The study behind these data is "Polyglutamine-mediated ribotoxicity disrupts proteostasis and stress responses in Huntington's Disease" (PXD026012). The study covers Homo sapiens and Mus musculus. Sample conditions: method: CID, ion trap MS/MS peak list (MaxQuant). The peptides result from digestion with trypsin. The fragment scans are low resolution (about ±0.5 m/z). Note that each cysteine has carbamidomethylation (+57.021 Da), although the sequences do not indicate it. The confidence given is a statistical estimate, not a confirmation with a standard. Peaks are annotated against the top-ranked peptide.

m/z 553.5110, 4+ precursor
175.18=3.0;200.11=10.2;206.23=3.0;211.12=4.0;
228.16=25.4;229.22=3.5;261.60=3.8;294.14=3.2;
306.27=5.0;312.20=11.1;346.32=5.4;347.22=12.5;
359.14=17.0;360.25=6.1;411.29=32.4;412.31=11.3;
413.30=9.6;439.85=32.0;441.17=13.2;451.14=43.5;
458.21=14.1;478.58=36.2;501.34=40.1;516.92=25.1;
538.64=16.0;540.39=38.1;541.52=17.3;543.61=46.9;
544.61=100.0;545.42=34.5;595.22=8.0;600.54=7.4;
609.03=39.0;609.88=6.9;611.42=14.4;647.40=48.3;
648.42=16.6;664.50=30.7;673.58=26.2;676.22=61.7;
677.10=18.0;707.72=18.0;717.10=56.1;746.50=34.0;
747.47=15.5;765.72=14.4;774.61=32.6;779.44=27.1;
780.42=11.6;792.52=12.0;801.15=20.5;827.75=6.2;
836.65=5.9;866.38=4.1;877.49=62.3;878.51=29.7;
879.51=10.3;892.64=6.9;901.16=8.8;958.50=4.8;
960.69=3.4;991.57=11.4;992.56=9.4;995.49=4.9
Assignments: 717.10: y(12)^2 | 647.40: b(5)-NH3 | 501.34: b(4) | 609.03: y(10)^2 | 540.39: y(4) | 478.58: y(12)^3 | 774.61: y(13)^2 | 411.29: y(3) | 664.50: b(5) | 779.44: b(6) | 673.58: y(11)^2 | 516.92: y(13)^3 | 801.15: b(13)^2 | 541.52: y(4)+i | 648.42: b(5)-NH3+i | 611.42: y(5) | 347.22: b(2) | 780.42: b(6)+i | 412.31: y(3)+i | 312.20: y(2) | 200.11: b(1) | 901.16: b(15)^2 | 836.65: b(14)^2 | 306.27: y(5)^2 | 995.49: b(8) | 866.38: b(7) | 206.23: y(3)^2 | 175.18: y(1)
Best match: (carb)-RFPGYDSESKEFNAEVHR [65%]; or anything else [35%]
Neutral mass: 2210.015 Da